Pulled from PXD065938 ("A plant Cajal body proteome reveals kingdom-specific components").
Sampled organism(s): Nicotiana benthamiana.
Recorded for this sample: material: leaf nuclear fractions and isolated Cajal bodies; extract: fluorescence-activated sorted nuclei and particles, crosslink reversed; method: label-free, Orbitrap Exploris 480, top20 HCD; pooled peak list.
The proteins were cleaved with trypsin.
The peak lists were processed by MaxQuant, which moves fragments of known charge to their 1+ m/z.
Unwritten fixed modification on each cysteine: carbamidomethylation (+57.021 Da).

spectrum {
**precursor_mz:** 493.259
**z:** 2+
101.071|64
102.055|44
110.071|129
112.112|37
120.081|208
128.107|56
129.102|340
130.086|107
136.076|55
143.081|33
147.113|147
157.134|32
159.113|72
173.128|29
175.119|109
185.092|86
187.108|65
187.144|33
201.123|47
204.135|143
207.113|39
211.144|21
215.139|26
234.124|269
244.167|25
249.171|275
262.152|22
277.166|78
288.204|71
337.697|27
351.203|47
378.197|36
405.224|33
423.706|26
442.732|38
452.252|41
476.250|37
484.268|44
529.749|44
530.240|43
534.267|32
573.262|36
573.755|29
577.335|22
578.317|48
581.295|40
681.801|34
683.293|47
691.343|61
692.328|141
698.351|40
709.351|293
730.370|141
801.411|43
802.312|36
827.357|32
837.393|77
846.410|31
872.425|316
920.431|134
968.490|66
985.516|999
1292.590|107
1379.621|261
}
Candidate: (+26)-IHQETFGK
Estimated confidence: 90%
PTMs: an acetaldehyde adduct on the N-terminus | Bond coverage: 7 of 7 | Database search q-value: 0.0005 | Measured neutral mass: 984.503 Da
Annotation:
* 101.071 = immonium Q
* 102.055 = immonium E
* 110.071 = immonium H
* 112.112 = a1
* 120.081 = immonium F
* 129.102 = y1-H2O
* 130.086 = y1-NH3
* 147.113 = y1
* 187.108 = y2-NH3
* 204.135 = y2
* 249.171 = a2
* 277.166 = b2
* 351.203 = y3
* 405.224 = b3
* 423.706 = y7(2+)
* 452.252 = y4
* 534.267 = b4
* 581.295 = y5
* 691.343 = y6-H2O
* 692.328 = y6-NH3
* 709.351 = y6
* 846.410 = y7
* 985.516 = prec